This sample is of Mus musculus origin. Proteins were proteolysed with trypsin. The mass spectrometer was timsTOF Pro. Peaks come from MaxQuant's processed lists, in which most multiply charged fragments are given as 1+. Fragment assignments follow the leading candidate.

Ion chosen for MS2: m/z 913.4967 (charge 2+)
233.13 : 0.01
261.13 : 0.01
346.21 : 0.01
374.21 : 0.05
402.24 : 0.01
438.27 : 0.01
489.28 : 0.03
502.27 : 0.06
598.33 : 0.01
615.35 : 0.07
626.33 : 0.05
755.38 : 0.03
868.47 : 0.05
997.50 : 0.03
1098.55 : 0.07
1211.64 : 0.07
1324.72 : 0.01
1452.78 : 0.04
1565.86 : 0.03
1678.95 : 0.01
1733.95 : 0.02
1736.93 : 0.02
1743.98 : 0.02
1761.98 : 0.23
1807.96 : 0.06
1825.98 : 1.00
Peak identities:
402.24  y4
489.28  y5 +S
626.33  y6 +H
755.38  y7 +E
868.47  y8 +L
997.50  y9 +E
1098.55  y10 +T
1211.64  y11 +L
1324.72  y12 +I
1452.78  y13 +Q
1565.86  y14 +I
1678.95  y15 +L
261.13  b2 +M[+15.9949]L
374.21  b3 +I
502.27  b4 +Q
615.35  b5 +I
438.27  b4-CH4SO
598.33  b5-NH3
233.13  a2
346.21  a3
1825.98  precursor
Likeliest peptide: M[+15.9949]LIQILTELEHSGIGR
Est. probability: 0.99
Runners-up: none
Calculated mass: 1824.9768 Da
Precursor mass error: +1.1 ppm
Intensity explained: 83%
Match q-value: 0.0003
Organism: Mus musculus